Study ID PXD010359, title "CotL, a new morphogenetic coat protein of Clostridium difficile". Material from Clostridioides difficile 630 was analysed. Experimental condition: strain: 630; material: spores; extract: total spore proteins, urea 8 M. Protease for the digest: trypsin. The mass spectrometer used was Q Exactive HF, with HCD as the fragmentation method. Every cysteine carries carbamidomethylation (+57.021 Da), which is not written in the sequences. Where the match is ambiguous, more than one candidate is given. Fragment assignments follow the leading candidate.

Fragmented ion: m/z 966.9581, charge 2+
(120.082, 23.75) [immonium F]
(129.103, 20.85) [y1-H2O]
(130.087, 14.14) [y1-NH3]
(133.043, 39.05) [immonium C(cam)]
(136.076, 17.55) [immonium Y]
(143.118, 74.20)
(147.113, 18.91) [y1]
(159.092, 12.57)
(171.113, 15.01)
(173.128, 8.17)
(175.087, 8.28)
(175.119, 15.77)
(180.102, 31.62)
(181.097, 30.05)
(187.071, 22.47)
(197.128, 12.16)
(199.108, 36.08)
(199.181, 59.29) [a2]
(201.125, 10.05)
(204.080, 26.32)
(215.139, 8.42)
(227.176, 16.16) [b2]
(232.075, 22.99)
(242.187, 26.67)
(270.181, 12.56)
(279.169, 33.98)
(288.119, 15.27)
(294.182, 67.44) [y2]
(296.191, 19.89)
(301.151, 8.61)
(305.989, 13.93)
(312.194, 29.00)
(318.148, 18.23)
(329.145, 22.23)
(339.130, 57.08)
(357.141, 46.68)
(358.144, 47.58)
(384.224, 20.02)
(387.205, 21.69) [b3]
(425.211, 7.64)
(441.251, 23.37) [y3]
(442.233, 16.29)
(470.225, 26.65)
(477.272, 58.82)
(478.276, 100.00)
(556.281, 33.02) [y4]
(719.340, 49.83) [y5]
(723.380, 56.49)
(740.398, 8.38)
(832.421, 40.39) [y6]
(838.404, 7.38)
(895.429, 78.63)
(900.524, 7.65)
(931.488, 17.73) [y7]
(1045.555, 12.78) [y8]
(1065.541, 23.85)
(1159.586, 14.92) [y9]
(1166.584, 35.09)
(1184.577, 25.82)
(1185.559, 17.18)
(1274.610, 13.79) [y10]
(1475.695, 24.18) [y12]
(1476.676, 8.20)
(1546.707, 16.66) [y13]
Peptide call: LICASNDNNVLYDFFK, very strong
Calculated monoisotopic mass: 1931.9087 Da; Error: -3.7 ppm; Matched intensity: 32%; Cleavages seen: 13 of 15; From protein: Threonine synthase (thrC, Q185Q9); Organism: Clostridioides difficile; Residues whose order the peaks leave open: S5-N6